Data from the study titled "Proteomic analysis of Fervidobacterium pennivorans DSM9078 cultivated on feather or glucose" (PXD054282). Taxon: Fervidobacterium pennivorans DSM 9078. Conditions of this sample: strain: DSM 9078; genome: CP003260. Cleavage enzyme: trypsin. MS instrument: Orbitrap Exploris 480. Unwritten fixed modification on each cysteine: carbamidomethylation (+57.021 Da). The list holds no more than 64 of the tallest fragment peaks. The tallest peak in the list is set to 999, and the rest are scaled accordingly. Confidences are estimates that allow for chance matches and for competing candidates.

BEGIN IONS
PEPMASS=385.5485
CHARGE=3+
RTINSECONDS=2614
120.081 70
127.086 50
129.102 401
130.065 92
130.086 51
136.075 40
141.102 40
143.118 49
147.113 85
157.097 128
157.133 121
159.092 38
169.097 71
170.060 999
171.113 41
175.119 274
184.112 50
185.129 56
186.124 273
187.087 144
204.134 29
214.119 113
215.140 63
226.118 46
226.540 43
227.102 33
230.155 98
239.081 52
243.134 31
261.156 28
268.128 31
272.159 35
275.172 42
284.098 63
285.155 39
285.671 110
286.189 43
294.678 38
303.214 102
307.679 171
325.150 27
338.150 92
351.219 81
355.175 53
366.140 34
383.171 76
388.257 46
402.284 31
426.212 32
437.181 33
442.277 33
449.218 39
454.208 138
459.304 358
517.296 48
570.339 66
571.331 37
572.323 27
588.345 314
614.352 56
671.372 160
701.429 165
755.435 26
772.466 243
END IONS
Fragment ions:
y1	175.12
y2	303.21
y3	402.28
y4	459.30
y4++	230.16
y5	588.35
y5++	294.68
y6	701.43
y6++	351.22
y7	772.47
b3	383.17
b4	454.21
y2-NH3	286.19
y4-NH3	442.28
y5-H2O	570.34
y5-H2O++	285.67
y7-NH3	755.44
b4-NH3	437.18
a3	355.18
a4	426.21
N[-17.0265]VA internal	268.13
imm(W)	159.09
Leading candidate: WN[-17.0265]VALEGVKR
Match confidence: 70%
Observed mass: 1153.624 Da